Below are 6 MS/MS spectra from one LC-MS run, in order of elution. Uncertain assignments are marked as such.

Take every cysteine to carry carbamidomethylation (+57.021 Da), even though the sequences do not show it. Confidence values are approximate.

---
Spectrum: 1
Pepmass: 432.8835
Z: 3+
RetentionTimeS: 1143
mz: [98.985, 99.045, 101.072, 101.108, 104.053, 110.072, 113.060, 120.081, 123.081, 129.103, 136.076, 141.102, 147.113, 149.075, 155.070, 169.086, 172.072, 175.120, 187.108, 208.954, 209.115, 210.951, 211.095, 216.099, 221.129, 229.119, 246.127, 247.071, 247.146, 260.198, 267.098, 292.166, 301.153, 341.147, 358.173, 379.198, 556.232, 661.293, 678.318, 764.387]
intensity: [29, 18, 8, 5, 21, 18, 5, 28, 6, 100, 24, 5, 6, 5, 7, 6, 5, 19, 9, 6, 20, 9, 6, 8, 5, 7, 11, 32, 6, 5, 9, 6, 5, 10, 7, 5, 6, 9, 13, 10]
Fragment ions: 175.120 -> y1+, 764.387 -> y6+, 101.108 -> imm K, 104.053 -> imm M, 110.072 -> imm H, 120.081 -> imm F
Candidate: MCLKGFTFHR, uncertain
Precursor neutral mass: 1295.629 Da

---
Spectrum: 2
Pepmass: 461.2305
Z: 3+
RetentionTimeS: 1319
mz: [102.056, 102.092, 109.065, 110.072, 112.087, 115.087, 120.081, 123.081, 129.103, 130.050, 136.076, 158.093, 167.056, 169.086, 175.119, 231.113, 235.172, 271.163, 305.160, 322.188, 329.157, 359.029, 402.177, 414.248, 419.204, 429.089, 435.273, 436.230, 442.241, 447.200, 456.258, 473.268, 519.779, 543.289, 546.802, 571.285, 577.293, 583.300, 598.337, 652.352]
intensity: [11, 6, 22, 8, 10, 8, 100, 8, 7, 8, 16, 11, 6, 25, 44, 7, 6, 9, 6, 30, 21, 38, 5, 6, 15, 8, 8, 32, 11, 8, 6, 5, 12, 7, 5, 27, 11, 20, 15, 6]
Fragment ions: 175.119 -> y1+, 322.188 -> y2+, 435.273 -> y3+, 598.337 -> y4+, 158.093 -> y1-NH3+, 305.160 -> y2-NH3+, 652.352 -> y5-NH3+, 112.087 -> imm R-NH3, 120.081 -> imm F, 136.076 -> imm Y
Candidate: IYM[+15.9949]AM[+15.9949]AAYLFR, uncertain
Precursor neutral mass: 1380.670 Da

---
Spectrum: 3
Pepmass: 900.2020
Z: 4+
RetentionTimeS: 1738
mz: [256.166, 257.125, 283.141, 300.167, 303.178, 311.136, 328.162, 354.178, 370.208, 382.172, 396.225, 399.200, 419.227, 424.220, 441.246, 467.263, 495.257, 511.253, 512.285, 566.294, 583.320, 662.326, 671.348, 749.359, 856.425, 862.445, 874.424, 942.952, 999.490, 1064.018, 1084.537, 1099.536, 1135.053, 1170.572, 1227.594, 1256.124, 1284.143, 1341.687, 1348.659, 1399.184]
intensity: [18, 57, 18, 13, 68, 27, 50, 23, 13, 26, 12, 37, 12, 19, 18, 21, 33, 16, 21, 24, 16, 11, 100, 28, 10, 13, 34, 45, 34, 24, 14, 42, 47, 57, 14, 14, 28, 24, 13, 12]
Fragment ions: nothing assigned
Candidate: none found
Precursor neutral mass: 3596.779 Da

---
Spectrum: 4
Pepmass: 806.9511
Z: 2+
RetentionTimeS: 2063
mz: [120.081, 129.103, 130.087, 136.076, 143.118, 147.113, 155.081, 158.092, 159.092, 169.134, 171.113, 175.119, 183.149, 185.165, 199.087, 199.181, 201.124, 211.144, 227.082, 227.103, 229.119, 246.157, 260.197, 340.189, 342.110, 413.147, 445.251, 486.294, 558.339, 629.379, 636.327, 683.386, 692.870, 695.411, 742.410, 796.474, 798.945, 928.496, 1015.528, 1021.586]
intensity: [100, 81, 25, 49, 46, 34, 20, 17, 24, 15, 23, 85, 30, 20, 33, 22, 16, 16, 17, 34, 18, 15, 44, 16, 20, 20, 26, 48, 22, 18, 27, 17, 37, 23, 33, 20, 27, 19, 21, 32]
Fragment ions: nothing assigned
Candidate: no reliable match
Precursor neutral mass: 1611.888 Da

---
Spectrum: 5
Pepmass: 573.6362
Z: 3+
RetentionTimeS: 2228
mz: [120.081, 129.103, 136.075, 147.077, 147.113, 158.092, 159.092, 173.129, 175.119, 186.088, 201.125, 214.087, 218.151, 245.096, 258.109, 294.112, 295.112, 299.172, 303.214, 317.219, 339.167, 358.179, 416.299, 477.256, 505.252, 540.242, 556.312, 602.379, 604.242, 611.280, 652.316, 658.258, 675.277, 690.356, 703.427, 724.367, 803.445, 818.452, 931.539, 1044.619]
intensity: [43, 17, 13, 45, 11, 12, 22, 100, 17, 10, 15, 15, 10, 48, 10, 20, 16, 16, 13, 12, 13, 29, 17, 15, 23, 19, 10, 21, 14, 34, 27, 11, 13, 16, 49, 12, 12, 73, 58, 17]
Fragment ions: nothing assigned
Candidate: none found
Precursor neutral mass: 1717.887 Da

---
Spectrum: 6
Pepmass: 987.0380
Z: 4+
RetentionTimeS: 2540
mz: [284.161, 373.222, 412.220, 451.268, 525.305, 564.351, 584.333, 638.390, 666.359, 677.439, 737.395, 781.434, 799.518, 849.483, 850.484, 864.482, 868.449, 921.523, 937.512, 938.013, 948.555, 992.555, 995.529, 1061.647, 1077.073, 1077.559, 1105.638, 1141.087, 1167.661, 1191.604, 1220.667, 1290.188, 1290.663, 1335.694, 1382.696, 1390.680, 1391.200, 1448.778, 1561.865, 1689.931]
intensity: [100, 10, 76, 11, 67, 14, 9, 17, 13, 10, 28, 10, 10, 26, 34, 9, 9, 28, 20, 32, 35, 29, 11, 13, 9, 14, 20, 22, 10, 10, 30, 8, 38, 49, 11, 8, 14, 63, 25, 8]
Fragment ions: nothing assigned
Candidate: unknown
Precursor neutral mass: 3944.123 Da

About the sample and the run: Sample species: Nitrospira moscoviensis. The sample: strain: M-1; genome: NZ_CP011801.1; material: cells; medium: NOB mineral salts medium with nitrite; setting: membrane bioreactor, steady state; extract: membrane protein fraction (DDM solubilised). Proteolysis was carried out with trypsin. Recorded on Q Exactive.